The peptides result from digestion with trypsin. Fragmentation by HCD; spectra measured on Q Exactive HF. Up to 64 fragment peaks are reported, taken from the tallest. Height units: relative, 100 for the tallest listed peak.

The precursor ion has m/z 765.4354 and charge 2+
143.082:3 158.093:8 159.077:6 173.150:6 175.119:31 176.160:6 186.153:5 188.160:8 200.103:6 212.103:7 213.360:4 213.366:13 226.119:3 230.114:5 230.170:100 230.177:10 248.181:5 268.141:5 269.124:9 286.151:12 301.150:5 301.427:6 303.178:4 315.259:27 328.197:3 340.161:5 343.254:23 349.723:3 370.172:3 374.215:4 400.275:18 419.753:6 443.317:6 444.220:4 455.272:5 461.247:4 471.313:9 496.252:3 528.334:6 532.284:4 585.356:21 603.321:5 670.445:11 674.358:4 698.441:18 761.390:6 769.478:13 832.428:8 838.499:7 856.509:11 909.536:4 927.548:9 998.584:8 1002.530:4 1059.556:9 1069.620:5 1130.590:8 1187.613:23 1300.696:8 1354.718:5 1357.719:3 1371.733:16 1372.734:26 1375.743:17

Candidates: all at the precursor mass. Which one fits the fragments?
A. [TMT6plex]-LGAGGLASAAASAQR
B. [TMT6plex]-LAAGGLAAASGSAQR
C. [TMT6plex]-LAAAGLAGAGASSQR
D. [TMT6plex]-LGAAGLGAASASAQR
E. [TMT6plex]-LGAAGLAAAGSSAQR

A.

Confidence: 99%
Fragment ions:
int(AA)	143.082
y1-NH3	158.093
int(AS)	159.077
y1	175.119
int(AQ)	200.103
int(ASA-H2O)	212.103
int(ASA)	230.114
cleaved tag	230.170
y2-NH3	286.151
int(ASAA)	301.150
y2	303.178
a1	315.259
b1	343.254
y3	374.215
b2	400.275
a3	443.317
y4-NH3	444.220
y4	461.247
b3	471.313
b4	528.334
y5	532.284
b5	585.356
y6	603.321
a6	670.445
y7	674.358
b6	698.441
y8	761.390
b7	769.478
y9	832.428
b8-H2O	838.499
b8	856.509
b9-H2O	909.536
b9	927.548
b10	998.584
y11	1002.530
y12	1059.556
b11	1069.620
y13	1130.590
y14	1187.613